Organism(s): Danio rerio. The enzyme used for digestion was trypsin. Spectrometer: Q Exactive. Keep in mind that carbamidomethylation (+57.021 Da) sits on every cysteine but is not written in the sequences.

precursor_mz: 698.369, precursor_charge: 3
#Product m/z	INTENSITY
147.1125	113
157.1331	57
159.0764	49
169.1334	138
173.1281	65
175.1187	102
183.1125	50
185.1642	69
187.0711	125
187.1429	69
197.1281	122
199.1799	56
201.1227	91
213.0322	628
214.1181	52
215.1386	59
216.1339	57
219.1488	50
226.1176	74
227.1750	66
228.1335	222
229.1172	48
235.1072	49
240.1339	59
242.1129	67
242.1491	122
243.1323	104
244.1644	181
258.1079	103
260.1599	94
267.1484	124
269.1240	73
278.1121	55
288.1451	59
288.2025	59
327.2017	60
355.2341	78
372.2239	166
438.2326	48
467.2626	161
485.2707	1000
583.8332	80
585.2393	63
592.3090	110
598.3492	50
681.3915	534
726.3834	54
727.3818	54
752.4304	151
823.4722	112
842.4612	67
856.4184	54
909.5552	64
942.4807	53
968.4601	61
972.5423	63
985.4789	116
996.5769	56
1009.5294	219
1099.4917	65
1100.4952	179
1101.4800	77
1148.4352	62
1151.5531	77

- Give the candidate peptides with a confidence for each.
  - INVSALNSEGVGEAAPVPGSPK - 99%

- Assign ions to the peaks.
  147.1125 is y(1) | 244.1644 is y(2) | 681.3915 is y(7) | 752.4304 is y(8) | 823.4722 is y(9) | 1009.5294 is y(11) | 228.1335 is b(2) | 327.2017 is b(3) | 485.2707 is b(5) | 598.3492 is b(6) | 467.2626 is b(5)-H2O | 968.4601 is b(10)-NH3 | 214.1181 is internal GVG | 240.1339 is internal AAP | 242.1129 is internal PGS | 258.1079 is internal GEA | 438.2326 is internal PVPGS